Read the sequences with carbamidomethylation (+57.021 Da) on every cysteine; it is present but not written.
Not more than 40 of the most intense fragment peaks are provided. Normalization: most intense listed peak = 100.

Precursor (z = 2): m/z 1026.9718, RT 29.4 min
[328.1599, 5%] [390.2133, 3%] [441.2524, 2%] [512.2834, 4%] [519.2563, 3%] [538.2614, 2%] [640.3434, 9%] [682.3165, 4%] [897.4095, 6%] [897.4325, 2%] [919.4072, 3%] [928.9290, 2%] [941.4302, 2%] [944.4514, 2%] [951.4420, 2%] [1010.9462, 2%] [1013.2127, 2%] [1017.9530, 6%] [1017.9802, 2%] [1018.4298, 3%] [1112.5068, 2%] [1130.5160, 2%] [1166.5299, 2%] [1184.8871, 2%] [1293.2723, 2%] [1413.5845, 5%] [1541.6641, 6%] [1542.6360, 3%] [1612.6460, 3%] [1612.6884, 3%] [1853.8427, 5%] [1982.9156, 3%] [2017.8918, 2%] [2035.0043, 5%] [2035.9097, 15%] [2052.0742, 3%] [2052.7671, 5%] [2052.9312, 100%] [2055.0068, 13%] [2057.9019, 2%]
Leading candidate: AQQIAQN(deam)GESQNTYEGWK - fairly confident, 95%
Modified residues: deamidation on N7; Monoisotopic mass: 2051.9185 Da; Bond coverage: 10 of 17; Order not shown by the fragments: A1-Q2, N7-E9, S10-Q11, N12-T13, G16-K18
Matched peaks: [(390.2133, "y3"), (519.2563, "y4"), (682.3165, "y5"), (897.4095, "y7"), (1112.5068, "y9"), (1413.5845, "y12"), (1541.6641, "y13"), (1612.6884, "y14"), (1853.8427, "y16"), (328.1599, "b3"), (441.2524, "b4"), (512.2834, "b5"), (640.3434, "b6"), (941.4302, "b9"), (1017.9530, "parent-H2O^2+"), (2052.9312, "parent")]

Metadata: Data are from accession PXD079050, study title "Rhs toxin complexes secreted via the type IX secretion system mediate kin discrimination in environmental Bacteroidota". The sample is from Chryseobacterium nematophagum. Overnight culture supernatants were filtered and proteins precipitated with TCA, then digested with trypsin by FASP. Peptides were run by nanoLC on a C18 Aurora column coupled to a timsTOF HT in DDA-PASEF mode. Recorded for this sample: material: culture supernatant (secreted proteins); genotype: wild type; time: overnight culture; extract: TCA precipitation. The protein sample was treated with trypsin for digestion. Instrument of acquisition: timsTOF HT.